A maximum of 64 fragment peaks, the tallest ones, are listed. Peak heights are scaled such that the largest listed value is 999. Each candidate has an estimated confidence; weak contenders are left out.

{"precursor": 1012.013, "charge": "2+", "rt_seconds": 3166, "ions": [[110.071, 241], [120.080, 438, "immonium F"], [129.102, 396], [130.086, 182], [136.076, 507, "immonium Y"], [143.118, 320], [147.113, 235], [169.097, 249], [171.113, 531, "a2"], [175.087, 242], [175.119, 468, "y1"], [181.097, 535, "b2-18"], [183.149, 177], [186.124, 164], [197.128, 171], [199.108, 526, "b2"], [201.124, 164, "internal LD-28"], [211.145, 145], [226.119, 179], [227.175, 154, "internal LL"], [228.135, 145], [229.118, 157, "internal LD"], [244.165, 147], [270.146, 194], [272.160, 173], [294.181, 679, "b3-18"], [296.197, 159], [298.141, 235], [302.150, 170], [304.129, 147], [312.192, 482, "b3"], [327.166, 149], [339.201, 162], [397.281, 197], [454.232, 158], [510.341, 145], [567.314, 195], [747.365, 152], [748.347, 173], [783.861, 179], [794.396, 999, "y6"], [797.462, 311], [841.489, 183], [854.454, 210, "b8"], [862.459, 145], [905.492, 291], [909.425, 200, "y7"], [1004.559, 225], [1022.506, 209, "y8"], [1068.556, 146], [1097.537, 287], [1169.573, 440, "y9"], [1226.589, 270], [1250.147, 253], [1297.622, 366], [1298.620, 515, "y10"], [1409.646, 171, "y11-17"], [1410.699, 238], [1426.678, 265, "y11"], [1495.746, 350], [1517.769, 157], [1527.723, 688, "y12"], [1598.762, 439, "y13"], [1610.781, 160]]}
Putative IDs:
1. PTLLATQEFLDGNVYWR (firm)
Elemental formula: C94H139N23O27 | Calculated mass: 2022.0211 Da | Matched intensity: 49% | Bond coverage: 11 of 16 | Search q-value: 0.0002

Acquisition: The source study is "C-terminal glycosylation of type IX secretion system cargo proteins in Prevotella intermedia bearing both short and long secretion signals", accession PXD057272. Sample organism: Prevotella intermedia ATCC 25611 = DSM 20706. Sample conditions: strain: ATCC 25611; medium: brain-heart infusion and tryptic soy broth with hemin, vitamin K and cysteine; time: 24 h growth. Cleavage enzyme: trypsin. These spectra were measured on Orbitrap Fusion Lumos.